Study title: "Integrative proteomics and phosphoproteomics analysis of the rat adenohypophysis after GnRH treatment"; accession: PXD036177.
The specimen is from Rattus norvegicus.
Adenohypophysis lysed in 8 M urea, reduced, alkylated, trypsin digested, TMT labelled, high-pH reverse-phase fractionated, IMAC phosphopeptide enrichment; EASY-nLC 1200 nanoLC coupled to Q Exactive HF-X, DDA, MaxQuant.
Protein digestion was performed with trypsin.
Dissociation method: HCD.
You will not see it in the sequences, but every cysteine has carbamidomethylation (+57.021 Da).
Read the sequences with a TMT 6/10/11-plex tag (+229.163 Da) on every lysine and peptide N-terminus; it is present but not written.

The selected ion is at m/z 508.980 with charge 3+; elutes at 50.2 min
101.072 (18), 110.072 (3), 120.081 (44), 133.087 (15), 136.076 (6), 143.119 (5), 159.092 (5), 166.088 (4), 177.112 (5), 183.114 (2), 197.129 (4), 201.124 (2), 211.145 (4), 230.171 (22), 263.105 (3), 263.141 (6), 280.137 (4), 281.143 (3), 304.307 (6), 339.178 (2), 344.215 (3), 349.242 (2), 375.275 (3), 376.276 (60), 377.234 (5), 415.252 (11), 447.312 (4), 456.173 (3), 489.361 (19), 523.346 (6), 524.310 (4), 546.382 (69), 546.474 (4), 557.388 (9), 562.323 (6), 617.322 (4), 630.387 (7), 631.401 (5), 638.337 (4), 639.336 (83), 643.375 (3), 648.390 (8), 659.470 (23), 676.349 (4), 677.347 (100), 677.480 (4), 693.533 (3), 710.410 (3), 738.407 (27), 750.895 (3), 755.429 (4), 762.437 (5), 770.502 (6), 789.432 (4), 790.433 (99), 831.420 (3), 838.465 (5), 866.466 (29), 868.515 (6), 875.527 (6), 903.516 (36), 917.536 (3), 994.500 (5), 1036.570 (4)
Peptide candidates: {"FFDVQLGIK": "99%"}
PTMs: only the fixed ones
Elemental formula: C68[13C]8H119N13[15N]2O17
Intensity explained: 49%
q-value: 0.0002
From protein: Mammalian ependymin-related protein 1 (Epdr1, Q5XII0)
Protein's organism: Rattus norvegicus
Observed mass: 1523.918 Da
Residues the ladder does not order: F1-F2
Assignments: 639.336 (b3) | 546.382 (y3) | 376.276 (y1) | 120.081 (immonium F) | 866.466 (b5) | 738.407 (b4) | 659.470 (y4) | 230.171 (intact tag) | 489.361 (y2) | 101.072 (immonium Q) | 770.502 (y5-NH3) | 838.465 (a5) | 524.310 (b2) | 1036.570 (b7) | 710.410 (a4) | 263.105 (internal FD) | 349.242 (a1)